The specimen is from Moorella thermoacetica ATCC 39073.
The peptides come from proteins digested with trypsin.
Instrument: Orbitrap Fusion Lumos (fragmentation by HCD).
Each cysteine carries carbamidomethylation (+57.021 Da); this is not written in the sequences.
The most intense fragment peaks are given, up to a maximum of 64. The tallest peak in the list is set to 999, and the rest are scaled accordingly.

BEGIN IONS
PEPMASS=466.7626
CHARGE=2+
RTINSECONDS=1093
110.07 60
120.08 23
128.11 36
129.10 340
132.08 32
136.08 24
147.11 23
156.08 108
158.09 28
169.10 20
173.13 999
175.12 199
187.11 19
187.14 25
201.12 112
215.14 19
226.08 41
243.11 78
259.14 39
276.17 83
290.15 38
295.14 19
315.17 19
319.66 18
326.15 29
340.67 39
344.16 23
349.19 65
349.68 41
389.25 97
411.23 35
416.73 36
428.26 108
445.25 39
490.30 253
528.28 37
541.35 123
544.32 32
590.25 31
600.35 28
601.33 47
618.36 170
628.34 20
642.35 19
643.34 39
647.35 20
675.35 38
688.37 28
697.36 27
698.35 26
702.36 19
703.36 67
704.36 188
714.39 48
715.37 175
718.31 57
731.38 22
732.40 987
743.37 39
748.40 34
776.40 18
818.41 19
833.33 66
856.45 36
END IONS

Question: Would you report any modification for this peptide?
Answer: No modification to report.

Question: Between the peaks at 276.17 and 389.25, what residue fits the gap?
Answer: The spacing of 113.08 matches leucine or isoleucine (L/I), whose residue mass is 113.08.

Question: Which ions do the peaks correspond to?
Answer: 158.09: y1-NH3 | 173.13: a2 | 175.12: y1 | 187.14: internal TL-CO | 201.12: b2 | 215.14: internal TL | 243.11: internal NQ | 259.14: y2-NH3 | 276.17: y2 | 315.17: b3 | 326.15: internal NQT-H2O | 344.16: internal NQT | 389.25: y3 | 490.30: y4 | 600.35: y5-H2O | 601.33: y5-NH3 | 618.36: y5 | 714.39: y6-H2O | 715.37: y6-NH3 | 732.40: y6

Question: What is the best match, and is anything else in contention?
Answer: SINQTLTR, probability 0.99

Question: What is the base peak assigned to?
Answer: The peak at m/z 173.13 comes from a2, that is, the first 2 residues (SI), charge 1+, minus CO.